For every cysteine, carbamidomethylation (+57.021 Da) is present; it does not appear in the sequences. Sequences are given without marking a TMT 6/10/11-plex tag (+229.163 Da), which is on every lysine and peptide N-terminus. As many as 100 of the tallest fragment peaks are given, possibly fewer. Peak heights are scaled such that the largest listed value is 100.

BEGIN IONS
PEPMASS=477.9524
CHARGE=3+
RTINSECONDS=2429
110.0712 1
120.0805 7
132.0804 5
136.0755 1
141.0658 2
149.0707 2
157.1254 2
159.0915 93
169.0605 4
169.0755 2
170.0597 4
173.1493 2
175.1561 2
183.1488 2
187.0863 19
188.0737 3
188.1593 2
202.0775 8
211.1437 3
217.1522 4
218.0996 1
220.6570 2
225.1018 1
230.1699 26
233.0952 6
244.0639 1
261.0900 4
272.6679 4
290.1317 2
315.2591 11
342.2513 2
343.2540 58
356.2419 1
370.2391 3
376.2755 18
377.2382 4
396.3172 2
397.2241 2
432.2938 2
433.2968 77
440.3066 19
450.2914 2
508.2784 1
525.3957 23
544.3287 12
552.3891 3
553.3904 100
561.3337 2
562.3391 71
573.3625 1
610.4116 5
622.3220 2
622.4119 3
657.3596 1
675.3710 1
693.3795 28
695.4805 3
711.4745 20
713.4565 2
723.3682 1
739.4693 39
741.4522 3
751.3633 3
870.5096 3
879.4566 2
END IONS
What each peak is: 376.2755 y1 +K; 433.2968 y2 +G; 217.1522 y2++; 562.3391 y3 +E; 693.3795 y4 +M; 879.4566 y5 +W; 343.2540 b1 +L; 440.3066 b2 +P; 553.3904 b3 +L; 739.4693 b4 +W; 870.5096 b5 +M; 544.3287 y3-H2O; 272.6679 y3-H2O++; 675.3710 y4-H2O; 315.2591 a1; 525.3957 a3; 711.4745 a4; 183.1488 internal PL-CO; 211.1437 internal PL; 233.0952 internal ME-CO; 261.0900 internal ME; 397.2241 internal PLW; 159.0915 imm(W); 230.1699 cleaved tag
Possible identities:
- LPLWMEGK	confident
Formula: C62[13C]8H112N12[15N]2O15S
Monoisotopic mass: 1430.8361 Da
Cleavages seen: 7 of 7
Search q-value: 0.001
Observed mass: 1430.835 Da
Residues whose order the peaks leave open: none

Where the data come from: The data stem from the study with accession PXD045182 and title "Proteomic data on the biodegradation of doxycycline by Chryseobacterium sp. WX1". The sample under study is from Chryseobacterium sp. P567. Sample conditions: strain: WX1; material: cells; time: 24 h; medium: doxycycline degradation medium. The protein sample was treated with trypsin for digestion. MS instrument: Orbitrap Exploris 480 | fragmentation: HCD.